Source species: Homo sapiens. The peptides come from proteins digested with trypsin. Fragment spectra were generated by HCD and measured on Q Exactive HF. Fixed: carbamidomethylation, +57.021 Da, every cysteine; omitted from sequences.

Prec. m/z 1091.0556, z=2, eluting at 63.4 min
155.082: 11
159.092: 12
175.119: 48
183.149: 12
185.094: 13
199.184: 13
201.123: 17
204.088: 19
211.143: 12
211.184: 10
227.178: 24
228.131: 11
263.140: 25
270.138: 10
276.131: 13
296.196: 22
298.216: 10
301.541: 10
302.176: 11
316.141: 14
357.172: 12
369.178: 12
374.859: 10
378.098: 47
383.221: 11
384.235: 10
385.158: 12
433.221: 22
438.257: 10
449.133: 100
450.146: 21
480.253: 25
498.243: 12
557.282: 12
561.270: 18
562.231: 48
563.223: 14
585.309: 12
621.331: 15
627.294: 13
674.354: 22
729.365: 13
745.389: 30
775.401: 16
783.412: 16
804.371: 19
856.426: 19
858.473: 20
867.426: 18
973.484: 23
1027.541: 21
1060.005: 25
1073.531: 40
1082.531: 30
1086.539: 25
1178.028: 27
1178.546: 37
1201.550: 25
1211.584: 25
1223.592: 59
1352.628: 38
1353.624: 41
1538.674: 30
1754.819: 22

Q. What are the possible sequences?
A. LLSIDTWESYDLALQGSNR
Reliability: high, 99%
Next best: n/a

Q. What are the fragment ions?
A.
* 159.092 = imm W
* 175.119 = y1
* 199.184 = a2
* 227.178 = b2
* 296.196 = b3-H2O
* 433.221 = y4
* 561.270 = y5
* 674.354 = y6
* 745.389 = y7
* 858.473 = y8
* 973.484 = y9
* 1082.531 = precursor-NH3^2+
* 1223.592 = y11
* 1352.628 = y12
* 1353.624 = y12 13C
* 1754.819 = y15

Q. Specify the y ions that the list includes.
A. y1, y4, y5, y6, y7, y8, y9, y11, y12 and y15.

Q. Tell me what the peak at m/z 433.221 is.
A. m/z 433.221 = y4; the last 4 residues (GSNR), charge 1+.

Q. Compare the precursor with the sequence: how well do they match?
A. m/z calculated: 1091.0448. Resulting error: +9.9 ppm.